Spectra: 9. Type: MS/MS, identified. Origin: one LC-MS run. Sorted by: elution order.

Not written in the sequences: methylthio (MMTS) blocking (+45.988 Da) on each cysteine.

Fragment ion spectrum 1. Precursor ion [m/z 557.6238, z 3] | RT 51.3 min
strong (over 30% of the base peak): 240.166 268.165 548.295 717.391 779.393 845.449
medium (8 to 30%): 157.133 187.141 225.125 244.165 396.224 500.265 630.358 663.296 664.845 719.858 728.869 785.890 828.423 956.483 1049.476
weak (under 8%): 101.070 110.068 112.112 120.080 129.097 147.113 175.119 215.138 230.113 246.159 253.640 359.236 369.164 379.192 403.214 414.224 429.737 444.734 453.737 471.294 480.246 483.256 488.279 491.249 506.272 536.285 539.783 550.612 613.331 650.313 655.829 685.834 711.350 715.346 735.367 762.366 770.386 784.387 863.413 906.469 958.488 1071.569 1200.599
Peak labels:
y1	147.11
y2	244.17
y4	471.29
y8	958.49
y9	1071.57
y9 2+	536.29
y10	1200.60
y11 2+	664.85
y12 2+	728.87
y13 2+	779.39
b2	215.14
y11-H2O 2+	655.83
y12-H2O 2+	719.86
y13-H2O 2+	770.39
a2	187.14
immonium Q	101.07
Sequence: LTQQEIKDEDNLPK
Reliability: near certain
Calculated mass: 1669.8523 Da
Measured neutral mass: 1669.850 Da

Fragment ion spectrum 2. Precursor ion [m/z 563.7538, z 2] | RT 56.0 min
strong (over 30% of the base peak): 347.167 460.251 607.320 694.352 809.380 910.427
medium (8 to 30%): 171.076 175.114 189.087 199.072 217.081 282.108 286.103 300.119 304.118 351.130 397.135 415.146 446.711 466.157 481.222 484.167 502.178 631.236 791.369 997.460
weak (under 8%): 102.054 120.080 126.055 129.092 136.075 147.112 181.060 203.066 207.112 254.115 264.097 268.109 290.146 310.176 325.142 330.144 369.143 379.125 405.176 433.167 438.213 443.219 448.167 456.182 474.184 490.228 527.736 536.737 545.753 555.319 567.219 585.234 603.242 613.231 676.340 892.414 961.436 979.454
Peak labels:
y2	290.15
y3	347.17
y4	460.25
y5	607.32
y6	694.35
y7	809.38
y8	910.43
y9	997.46
b2	217.08
y3-NH3	330.14
y6-H2O	676.34
y7-H2O	791.37
y8-H2O	892.41
y8-H2O 2+	446.71
y9-H2O	979.45
y9-H2O 2+	490.23
b2-H2O	199.07
b3-H2O	300.12
b4-H2O	415.15
b5-H2O	502.18
a1	102.05
a2	189.09
internal-DS	203.07
immonium F	120.08
Sequence: ESTDSFLGDR
Reliability: near certain
Calculated mass: 1125.4938 Da
Measured neutral mass: 1125.493 Da

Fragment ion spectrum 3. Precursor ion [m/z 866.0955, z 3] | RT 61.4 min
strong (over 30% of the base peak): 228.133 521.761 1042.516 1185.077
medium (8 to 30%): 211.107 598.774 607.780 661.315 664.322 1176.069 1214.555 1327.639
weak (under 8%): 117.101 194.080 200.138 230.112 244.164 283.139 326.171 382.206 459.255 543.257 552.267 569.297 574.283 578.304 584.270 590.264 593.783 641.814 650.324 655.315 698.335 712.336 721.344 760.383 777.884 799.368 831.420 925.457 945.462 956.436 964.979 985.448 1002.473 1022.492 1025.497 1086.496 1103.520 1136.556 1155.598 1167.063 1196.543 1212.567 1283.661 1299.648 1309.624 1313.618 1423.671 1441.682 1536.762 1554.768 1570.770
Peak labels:
y2	244.16
y4	459.26
y5	574.28
y6	661.32
y7	760.38
y8	831.42
y9	945.46
y10	1042.52
y10 2+	521.76
y11	1155.60
y11 2+	578.30
y12	1283.66
y15	1570.77
y18 2+	964.98
y19 2+	1022.49
y21 2+	1136.56
y22 2+	1185.08
b2	228.13
b8	925.46
b11	1212.57
b12	1313.62
b13	1441.68
b13 2+	721.34
b14	1554.77
b14 2+	777.88
y10-NH3	1025.50
y11-H2O 2+	569.30
y22-H2O 2+	1176.07
b2-NH3	211.11
b13-H2O	1423.67
b13-H2O 2+	712.34
b14-H2O	1536.76
a2	200.14
internal-TQ	230.11
internal-PNA	283.14
internal-PEV	326.17
internal-PNAV	382.21
internal-PNAVSD	584.27
internal-PEVDKE	698.34
Sequence: VQPEVDKETGETQIPNAVSDNTPK
Reliability: near certain
Calculated mass: 2595.2664 Da
Measured neutral mass: 2595.265 Da

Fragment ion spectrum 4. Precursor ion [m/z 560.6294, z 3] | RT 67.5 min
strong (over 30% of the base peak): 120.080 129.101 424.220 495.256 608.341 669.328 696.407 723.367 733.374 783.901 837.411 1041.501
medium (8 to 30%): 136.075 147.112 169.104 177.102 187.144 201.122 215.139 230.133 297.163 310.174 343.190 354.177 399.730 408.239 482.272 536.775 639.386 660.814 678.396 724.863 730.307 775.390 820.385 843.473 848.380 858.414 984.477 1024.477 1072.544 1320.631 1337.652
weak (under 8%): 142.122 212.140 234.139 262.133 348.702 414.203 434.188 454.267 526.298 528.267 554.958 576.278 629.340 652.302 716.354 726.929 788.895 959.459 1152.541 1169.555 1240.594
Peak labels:
y1	147.11
y2	310.17
y3	424.22
y4	495.26
y5	608.34
y6	723.37
y7	837.41
y8	984.48
y9	1041.50
y10	1169.56
y11	1240.59
y12	1337.65
y12 2+	669.33
y13 2+	733.37
y14 2+	783.90
b2	215.14
b6	639.39
b7	696.41
b7 2+	348.70
b8	843.47
b10	1072.54
b10 2+	536.78
y1-H2O	129.10
y7-NH3	820.39
y9-NH3	1024.48
y10-NH3	1152.54
y10-H2O 2+	576.28
y12-NH3	1320.63
y12-NH3 2+	660.81
y13-NH3 2+	724.86
y14-NH3 2+	775.39
b7-H2O	678.40
b10-NH3 2+	528.27
a2	187.14
p-NH3 3+	554.96
internal-PAQG	354.18
immonium F	120.08
immonium Y	136.08
Sequence: LTKPAQGFNDLANYK
Reliability: near certain
Calculated mass: 1678.8679 Da
Measured neutral mass: 1678.866 Da

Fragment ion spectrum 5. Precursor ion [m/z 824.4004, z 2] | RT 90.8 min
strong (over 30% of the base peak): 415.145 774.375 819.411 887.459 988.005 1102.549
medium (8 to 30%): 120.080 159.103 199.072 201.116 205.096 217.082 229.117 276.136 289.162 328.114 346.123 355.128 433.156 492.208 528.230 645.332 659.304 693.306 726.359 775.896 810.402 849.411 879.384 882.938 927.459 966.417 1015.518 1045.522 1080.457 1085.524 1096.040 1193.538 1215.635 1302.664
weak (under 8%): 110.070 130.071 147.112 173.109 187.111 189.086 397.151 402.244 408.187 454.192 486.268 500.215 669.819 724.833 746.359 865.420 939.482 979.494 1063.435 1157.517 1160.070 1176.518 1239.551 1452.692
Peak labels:
y2	289.16
y3	402.24
y5	645.33
y6	774.38
y7	887.46
y8	1015.52
y9	1102.55
y10	1215.64
y11	1302.66
b2	217.08
b3	346.12
b4	433.16
y9-NH3	1085.52
b2-H2O	199.07
b3-H2O	328.11
b4-H2O	415.15
b5-H2O	528.23
a2	189.09
Sequence: DTESISQLENELNR
Reliability: very likely
Calculated mass: 1646.7748 Da
Measured neutral mass: 1646.786 Da

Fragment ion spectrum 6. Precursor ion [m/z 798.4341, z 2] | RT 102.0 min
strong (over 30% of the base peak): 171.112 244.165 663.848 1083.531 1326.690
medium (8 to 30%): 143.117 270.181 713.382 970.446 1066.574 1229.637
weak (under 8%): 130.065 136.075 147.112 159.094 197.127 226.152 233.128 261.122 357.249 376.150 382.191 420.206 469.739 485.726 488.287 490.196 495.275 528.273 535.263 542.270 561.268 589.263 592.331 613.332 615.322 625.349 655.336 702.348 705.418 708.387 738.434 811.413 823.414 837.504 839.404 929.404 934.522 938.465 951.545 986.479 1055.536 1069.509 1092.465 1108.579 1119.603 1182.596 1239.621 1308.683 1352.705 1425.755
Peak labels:
y1	147.11
y2	244.17
y3	357.25
y4	488.29
y5	625.35
y6	738.43
y7	837.50
y8	951.55
y9	1066.57
y10	1229.64
y10 2+	615.32
y11	1326.69
y11 2+	663.85
y12	1425.76
y12 2+	713.38
b2	171.11
b3	270.18
b10	1108.58
b11	1239.62
b12	1352.71
y8-NH3	934.52
y11-H2O	1308.68
y11-NH3 2+	655.34
a2	143.12
internal-VP	197.13
internal-PY-CO	233.13
internal-PY	261.12
internal-PYD	376.15
internal-LHM	382.19
internal-PYDN	490.20
internal-LHMI	495.28
internal-PYDNV	589.26
internal-PYDNVL	702.35
immonium Y	136.08
Sequence: AVVPYDNVLHMIPK
Reliability: near certain
Calculated mass: 1594.8541 Da
Measured neutral mass: 1594.854 Da

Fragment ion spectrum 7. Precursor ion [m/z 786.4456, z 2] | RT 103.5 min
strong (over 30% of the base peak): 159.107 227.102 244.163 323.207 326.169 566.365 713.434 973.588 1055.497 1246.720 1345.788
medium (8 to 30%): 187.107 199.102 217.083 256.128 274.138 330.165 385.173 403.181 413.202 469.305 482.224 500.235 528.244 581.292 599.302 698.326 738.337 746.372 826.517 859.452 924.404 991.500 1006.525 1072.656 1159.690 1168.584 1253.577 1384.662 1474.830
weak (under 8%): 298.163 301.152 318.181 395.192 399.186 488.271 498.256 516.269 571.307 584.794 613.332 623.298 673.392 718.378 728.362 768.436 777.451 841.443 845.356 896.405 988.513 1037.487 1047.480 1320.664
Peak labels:
y7	713.43
y8	826.52
y9	973.59
b3	330.17
b6	599.30
b7	746.37
b8	859.45
y2-NH3	187.11
b4-H2O	413.20
b6-H2O	581.29
b7-H2O	728.36
b8-H2O	841.44
a6	571.31
a7	718.38
p-H2O 2+	777.45
internal-ETPA	399.19
Sequence: SLETPAFLAKNPVGK
Reliability: very likely
Calculated mass: 1570.8719 Da
Measured neutral mass: 1570.877 Da

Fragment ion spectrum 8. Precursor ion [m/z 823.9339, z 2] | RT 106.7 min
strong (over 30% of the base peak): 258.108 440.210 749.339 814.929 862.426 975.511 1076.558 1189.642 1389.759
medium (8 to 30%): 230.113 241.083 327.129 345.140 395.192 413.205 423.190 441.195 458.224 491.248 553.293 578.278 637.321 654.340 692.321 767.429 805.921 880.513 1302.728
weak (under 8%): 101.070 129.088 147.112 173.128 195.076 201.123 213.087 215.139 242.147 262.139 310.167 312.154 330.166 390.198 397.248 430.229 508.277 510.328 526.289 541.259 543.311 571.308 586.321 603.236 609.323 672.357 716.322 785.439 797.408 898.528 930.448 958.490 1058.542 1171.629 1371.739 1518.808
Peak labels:
y1	147.11
y2	262.14
y3	390.20
y4	491.25
y5	578.28
y6	692.32
y7	749.34
y8	862.43
y9	975.51
y10	1076.56
y11	1189.64
y12	1302.73
y13	1389.76
y14	1518.81
b2	258.11
b3	345.14
b4	458.22
b5	571.31
b6	672.36
b7	785.44
b8	898.53
y9-NH3	958.49
y10-H2O	1058.54
y11-H2O	1171.63
y11-H2O 2+	586.32
y13-H2O	1371.74
b2-NH3	241.08
b3-H2O	327.13
b4-H2O	440.21
b4-NH3	441.20
b5-H2O	553.29
b6-H2O	654.34
b7-H2O	767.43
b8-H2O	880.51
a1	101.07
a2	230.11
a4	430.23
a5	543.31
p-H2O 2+	814.93
internal-SI-CO	173.13
internal-SI	201.12
internal-LT	215.14
internal-ESI-H2O	312.15
internal-ESI	330.17
Sequence: QESILTLLGNSTQDK
Reliability: near certain
Calculated mass: 1645.8523 Da
Measured neutral mass: 1645.853 Da

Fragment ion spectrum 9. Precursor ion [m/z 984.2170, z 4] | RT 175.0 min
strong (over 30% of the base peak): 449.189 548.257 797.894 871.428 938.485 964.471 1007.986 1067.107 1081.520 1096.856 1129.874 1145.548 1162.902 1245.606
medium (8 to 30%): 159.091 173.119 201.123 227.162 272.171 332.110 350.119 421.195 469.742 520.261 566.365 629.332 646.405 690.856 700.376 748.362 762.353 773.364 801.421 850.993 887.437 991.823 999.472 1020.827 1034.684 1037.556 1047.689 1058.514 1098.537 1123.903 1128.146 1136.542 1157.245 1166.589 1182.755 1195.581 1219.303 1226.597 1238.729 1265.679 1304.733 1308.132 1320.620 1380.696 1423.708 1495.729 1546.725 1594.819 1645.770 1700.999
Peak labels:
y2	272.17
y5	629.33
y6	700.38
y7	801.42
y8	938.49
y8 2+	469.74
y9	1037.56
y10	1166.59
y11	1265.68
y31 3+	1195.58
b2	201.12
b3	350.12
b4	449.19
b5	548.26
b7	762.35
b3-H2O	332.11
a4	421.20
a5	520.26
immonium W	159.09
Sequence: VTCVVVDVSEEEPDVQFSWFVNNVEVHTAQTQPR
Reliability: very likely
Calculated mass: 3932.8349 Da
Measured neutral mass: 3932.839 Da

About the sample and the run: Proteins were proteolysed with trypsin. The mass spectrometer used for acquisition was LTQ Orbitrap Elite.